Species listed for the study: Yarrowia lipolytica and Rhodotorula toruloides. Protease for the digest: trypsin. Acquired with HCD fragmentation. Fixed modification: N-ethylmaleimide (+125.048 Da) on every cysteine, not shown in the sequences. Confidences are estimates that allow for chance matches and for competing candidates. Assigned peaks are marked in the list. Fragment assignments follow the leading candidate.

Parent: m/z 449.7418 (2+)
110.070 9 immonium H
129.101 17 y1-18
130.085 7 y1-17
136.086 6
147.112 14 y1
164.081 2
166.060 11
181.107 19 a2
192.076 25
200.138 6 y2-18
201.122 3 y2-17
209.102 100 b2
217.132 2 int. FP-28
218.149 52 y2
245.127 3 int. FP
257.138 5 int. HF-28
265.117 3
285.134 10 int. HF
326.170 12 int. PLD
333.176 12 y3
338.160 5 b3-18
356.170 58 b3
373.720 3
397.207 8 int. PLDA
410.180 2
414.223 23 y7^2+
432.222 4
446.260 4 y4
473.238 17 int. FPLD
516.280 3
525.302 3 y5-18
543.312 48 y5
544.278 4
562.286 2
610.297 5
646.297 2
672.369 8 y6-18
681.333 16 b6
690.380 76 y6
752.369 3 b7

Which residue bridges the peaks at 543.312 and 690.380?
gap=147.068; residue=phenylalanine (F); residue mass=147.068

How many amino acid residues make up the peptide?
8 residues.

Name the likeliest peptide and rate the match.
* AHFPLDAK - 0.99

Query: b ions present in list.
b2, b3, b6 and b7.